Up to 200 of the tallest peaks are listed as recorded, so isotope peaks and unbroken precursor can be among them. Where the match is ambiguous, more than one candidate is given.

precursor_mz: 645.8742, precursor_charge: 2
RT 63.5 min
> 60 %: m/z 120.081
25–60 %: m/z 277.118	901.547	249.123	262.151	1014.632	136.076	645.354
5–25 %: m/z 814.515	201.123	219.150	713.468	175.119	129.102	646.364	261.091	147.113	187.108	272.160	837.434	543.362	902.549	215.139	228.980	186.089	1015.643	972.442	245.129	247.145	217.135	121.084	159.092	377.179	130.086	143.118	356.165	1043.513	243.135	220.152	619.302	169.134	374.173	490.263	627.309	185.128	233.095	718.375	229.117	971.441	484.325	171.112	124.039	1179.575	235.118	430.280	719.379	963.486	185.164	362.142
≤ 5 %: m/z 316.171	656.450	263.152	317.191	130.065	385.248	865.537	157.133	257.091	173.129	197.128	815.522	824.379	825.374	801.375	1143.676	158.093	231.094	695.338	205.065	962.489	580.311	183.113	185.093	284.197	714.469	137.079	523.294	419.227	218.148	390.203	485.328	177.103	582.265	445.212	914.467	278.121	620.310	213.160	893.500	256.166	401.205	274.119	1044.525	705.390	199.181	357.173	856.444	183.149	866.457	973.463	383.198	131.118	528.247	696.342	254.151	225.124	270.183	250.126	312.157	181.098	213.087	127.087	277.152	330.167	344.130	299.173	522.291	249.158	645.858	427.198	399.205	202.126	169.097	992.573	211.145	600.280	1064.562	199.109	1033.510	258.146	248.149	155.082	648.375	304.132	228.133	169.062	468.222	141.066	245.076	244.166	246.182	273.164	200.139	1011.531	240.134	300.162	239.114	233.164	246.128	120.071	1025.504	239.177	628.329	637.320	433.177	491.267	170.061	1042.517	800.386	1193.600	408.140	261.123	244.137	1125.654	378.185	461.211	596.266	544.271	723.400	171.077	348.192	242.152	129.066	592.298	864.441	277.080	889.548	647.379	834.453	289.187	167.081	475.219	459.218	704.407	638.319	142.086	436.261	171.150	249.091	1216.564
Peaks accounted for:
175.119	y1
317.191	y3
430.280	y4
543.362	y5
656.450	y6
713.468	y7
814.515	y8
901.547	y9
1014.632	y10
1143.676	y11
277.118	b2
390.203	b3
158.093	y1-17
1125.654	y11-18
249.123	a2
254.151	internal-TGI-18
256.166	internal-IAA
272.160	internal-TGI
284.197	internal-GII
312.157	internal-ELS-18
330.167	internal-ELS
385.248	internal-TGII
120.081	imm. F
121.084	imm. F iso1
250.126	a2 iso1
273.164	internal-TGI iso1
278.121	b2 iso1
714.469	y7 iso1
815.522	y8 iso1
902.549	y9 iso1
1015.643	y10 iso1
Call: FELSTGIIIAAR
Estimated probability: 95%
Could also be: FELSTGLIIAAR, probability 5%
The I/L forms fit the peaks equally well.
Mods: none
Calculated mass: 1289.7343 Da
Precursor mass error: -0.4 ppm
Observed mass: 1289.734 Da
Residues whose order the peaks leave open: none

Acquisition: The protein sample was treated with trypsin for digestion. MS instrument: Orbitrap Exploris 480 | fragmentation: HCD.